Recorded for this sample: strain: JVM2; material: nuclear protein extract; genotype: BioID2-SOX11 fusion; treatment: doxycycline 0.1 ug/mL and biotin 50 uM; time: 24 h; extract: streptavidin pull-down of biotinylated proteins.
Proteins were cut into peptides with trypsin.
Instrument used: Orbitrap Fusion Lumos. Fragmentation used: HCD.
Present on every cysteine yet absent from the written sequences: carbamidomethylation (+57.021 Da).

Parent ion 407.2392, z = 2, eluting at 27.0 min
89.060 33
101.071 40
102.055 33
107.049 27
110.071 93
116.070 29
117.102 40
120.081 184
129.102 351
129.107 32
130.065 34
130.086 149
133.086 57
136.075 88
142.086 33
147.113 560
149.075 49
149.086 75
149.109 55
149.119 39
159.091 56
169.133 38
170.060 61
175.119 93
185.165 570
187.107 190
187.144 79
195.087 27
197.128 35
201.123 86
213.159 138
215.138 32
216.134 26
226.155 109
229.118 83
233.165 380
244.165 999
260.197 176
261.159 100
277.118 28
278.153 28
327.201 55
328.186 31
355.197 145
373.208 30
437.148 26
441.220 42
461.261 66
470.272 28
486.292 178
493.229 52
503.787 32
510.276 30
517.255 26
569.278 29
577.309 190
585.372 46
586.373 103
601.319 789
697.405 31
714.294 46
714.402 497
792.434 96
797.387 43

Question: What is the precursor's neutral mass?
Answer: The neutral mass is 812.464 Da, from (m/z − 1.00728) × 2.

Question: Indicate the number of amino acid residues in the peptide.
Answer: It has 7 residues.

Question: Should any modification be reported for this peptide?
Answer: Nope.

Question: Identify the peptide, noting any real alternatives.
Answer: VLDLEPK
Confidence in the match: 99%
Runners-up: -

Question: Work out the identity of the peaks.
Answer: 102.06 -> imm E | 129.10 -> y1-H2O | 130.09 -> y1-NH3 | 147.11 -> y1 | 185.17 -> a2 | 201.12 -> int. LD-CO | 213.16 -> b2 | 226.16 -> y2-H2O | 229.12 -> int. LD | 244.17 -> y2 | 328.19 -> b3 | 355.20 -> y3-H2O | 373.21 -> y3 | 486.29 -> y4 | 601.32 -> y5 | 714.40 -> y6

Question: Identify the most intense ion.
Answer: That peak, m/z 244.165, is y2: the last 2 residues (PK), charge 1+.

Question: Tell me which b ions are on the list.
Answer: b2 and b3.

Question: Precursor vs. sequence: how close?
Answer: Error in ppm: -0.6 (calculated m/z 407.2395).

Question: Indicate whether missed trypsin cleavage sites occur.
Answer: Missed sites: 0.